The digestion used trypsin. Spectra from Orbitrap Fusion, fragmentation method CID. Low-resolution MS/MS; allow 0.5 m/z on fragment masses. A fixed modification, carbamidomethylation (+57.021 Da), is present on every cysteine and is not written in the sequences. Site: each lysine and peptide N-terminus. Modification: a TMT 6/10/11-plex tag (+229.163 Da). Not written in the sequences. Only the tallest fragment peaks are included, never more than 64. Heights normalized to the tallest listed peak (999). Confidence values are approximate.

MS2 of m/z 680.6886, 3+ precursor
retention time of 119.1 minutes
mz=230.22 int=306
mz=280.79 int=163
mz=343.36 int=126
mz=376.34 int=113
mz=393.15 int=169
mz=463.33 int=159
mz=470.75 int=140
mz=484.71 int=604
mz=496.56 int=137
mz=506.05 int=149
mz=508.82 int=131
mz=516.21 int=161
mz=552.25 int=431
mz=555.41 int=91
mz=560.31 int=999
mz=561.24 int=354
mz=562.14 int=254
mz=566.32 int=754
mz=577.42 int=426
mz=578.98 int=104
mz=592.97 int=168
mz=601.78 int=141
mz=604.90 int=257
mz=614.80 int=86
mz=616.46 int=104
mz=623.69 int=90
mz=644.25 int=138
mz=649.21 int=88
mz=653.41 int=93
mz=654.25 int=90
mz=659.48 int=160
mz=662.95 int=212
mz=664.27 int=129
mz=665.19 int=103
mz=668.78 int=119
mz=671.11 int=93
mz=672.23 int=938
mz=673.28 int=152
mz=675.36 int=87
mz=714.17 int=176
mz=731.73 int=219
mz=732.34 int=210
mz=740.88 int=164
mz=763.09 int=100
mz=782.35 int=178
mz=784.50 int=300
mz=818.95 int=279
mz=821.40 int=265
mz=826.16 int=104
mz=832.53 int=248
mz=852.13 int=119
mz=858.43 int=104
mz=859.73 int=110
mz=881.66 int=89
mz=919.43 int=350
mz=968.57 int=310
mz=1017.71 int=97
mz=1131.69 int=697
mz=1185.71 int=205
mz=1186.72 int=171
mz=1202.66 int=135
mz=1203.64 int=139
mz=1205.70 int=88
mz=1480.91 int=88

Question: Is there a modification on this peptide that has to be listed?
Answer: Yes. Mods: oxidation on M2.

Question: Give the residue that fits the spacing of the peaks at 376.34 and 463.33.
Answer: Observed 86.99, residue mass 87.03, matched to serine (S).

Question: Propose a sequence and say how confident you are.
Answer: DM(+15.99)ILNSPWYDPSK
Probability: 0.99

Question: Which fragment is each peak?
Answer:
376.34 → y1+ +K
463.33 → y2+ +S
560.31 → y3+ +P
280.79 → y3++
675.36 → y4+ +D
604.90 → y8++
832.53 → b5+
919.43 → b6+ +S
508.82 → b7++ +P
1202.66 → b8+ +W
601.78 → b8++
740.88 → b10++ +YD
821.40 → y5-NH3+
552.25 → y7-H2O++
592.97 → b8-H2O++
577.42 → a3+